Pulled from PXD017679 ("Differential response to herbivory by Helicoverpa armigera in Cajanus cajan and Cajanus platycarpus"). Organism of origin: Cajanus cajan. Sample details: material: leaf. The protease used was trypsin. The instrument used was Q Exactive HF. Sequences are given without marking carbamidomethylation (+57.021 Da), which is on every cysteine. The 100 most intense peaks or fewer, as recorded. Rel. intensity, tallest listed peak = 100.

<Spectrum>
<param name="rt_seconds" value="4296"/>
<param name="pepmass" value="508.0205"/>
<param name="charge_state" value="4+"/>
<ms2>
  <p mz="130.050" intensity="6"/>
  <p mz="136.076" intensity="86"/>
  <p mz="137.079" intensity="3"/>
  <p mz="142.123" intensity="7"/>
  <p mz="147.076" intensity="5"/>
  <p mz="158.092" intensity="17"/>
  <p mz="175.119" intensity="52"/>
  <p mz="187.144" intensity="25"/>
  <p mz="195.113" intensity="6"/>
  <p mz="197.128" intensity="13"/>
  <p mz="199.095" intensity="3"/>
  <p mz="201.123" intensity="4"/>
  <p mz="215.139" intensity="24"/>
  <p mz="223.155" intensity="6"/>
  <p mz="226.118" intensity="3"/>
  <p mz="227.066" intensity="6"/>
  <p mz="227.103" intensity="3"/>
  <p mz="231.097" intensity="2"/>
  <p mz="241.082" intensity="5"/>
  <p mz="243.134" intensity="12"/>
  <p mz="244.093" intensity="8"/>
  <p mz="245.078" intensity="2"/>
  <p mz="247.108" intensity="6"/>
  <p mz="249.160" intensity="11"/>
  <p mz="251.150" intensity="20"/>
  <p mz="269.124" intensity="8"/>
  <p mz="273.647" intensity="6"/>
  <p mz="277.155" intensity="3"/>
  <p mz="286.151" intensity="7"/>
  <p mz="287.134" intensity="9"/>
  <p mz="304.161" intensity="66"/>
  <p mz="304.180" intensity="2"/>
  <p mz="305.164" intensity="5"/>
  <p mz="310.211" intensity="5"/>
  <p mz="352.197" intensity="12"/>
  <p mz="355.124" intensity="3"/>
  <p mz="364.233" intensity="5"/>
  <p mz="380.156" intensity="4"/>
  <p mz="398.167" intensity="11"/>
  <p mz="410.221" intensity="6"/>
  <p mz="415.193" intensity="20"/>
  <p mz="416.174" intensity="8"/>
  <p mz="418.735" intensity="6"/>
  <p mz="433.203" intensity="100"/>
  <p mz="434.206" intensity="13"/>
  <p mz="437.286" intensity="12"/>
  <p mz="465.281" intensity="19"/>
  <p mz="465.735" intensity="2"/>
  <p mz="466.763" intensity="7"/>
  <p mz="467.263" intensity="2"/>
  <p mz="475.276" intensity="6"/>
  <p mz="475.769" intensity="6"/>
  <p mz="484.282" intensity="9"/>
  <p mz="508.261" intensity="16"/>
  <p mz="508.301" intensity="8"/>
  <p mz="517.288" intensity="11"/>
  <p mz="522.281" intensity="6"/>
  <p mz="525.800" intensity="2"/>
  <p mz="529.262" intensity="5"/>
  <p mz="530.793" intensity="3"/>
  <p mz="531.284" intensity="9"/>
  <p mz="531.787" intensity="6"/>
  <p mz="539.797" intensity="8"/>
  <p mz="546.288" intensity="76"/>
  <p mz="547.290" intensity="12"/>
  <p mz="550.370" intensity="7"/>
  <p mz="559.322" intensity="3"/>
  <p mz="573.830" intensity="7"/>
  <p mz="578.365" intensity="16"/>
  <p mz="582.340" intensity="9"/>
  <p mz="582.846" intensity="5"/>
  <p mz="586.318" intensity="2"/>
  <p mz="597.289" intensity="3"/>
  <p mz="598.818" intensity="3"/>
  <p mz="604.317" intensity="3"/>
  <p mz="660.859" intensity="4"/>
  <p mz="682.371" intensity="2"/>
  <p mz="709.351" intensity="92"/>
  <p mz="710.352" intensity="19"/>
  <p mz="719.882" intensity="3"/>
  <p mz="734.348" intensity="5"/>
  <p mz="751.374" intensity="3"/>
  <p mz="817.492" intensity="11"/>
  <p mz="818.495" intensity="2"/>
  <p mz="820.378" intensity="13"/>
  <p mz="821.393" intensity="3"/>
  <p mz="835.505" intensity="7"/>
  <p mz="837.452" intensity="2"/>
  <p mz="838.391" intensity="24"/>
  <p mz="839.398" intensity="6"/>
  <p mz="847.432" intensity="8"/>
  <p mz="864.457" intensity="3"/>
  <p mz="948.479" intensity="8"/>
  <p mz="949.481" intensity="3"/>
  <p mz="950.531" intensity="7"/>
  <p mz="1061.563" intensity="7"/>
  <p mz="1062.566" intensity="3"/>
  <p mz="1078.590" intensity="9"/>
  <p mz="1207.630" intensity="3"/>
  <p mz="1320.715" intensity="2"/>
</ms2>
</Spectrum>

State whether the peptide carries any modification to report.
No, there is none to report.

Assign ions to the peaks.
175.119 = y1 | 304.161 = y2 | 433.203 = y3 | 546.288 = y4 | 273.647 = y4(2+) | 709.351 = y5 | 838.391 = y6 | 215.139 = b2 | 465.281 = b4 | 578.365 = b5 | 835.505 = b7 | 950.531 = b8 | 475.769 = b8(2+) | 1078.590 = b9 | 539.797 = b9(2+) | 1320.715 = b11 | 660.859 = b11(2+) | 158.092 = y1-NH3 | 286.151 = y2-H2O | 287.134 = y2-NH3 | 415.193 = y3-H2O | 416.174 = y3-NH3 | 529.262 = y4-NH3 | 820.378 = y6-H2O | 197.128 = b2-H2O | 310.211 = b3-H2O | 817.492 = b7-H2O | 466.763 = b8-H2O(2+) | 1061.563 = b9-NH3 | 530.793 = b9-H2O(2+) | 531.284 = b9-NH3(2+) | 187.144 = a2 | 437.286 = a4 | 550.370 = a5 | 223.155 = internal LH-CO | 227.066 = internal ED-H2O | 243.134 = internal LE | 244.093 = internal DQ | 245.078 = internal ED | 249.160 = internal YL-CO | 251.150 = internal LH | 277.155 = internal YL | 352.197 = internal TLH | 364.233 = internal LHL | 136.076 = imm Y | 137.079 = imm Y M+1 | 305.164 = y2 M+1 | 434.206 = y3 M+1 | 467.263 = b8-H2O(2+) M+1 | 531.787 = b9-NH3(2+) M+1 | 547.290 = y4 M+1 | 710.352 = y5 M+1 | 818.495 = b7-H2O M+1 | 839.398 = y6 M+1 | 1062.566 = b9-NH3 M+1

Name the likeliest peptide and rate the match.
  ITLHLKEDQLEYLEER (confidence 0.99)

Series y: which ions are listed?
y1, y2, y3, y4, y5 and y6.

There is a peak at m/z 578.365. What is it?
The ion observed at m/z 578.365 is b5. It represents the first 5 residues (ITLHL), charge 1+.

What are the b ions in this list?
b2, b4, b5, b7, b8, b9 and b11.